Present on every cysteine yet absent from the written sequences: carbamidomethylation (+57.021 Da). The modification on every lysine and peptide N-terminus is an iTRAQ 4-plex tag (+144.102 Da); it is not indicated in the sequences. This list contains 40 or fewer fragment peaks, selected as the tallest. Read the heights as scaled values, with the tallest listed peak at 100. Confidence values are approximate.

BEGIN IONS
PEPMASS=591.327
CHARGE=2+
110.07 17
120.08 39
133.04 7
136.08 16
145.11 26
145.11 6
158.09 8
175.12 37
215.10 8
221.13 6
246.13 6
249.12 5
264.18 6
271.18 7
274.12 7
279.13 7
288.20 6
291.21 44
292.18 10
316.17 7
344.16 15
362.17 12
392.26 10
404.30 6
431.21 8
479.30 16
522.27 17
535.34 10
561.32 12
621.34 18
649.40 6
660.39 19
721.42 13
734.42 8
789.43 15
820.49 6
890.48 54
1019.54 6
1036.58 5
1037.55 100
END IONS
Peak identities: 175.12 -> y1; 288.20 -> y2; 561.32 -> y4; 660.39 -> y5; 789.43 -> y6; 890.48 -> y7; 292.18 -> b1; 522.27 -> b3; 621.34 -> b4; 734.42 -> b5; 158.09 -> y1-NH3; 271.18 -> y2-NH3; 431.21 -> y3-NH3; 264.18 -> a1; 246.13 -> internal LC-CO; 274.12 -> internal LC; 120.08 -> F immonium; 133.04 -> C(cam) immonium; 145.11 -> whole tag
Possible sequences:
* FTEVLCLR	99%
Modifications: only the fixed ones
Chemical formula: C50[13C]3H88N13[15N]O14S
Monoisotopic mass: 1180.6396 Da
Explained intensity: 49%
Bond coverage: 7 of 7
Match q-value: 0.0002
Protein match: Annexin A3 (Anxa3, O35639)
Taxon: Mus musculus
Measured neutral mass: 1180.639 Da
Order not fixed by the main ion series: none

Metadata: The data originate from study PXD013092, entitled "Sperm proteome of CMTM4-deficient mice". The sample derives from Mus musculus. Recorded for this sample: material: sperm; itraq mix: Cmtm4 knockout and wild type. Digested with trypsin. Which instrument? Q Exactive.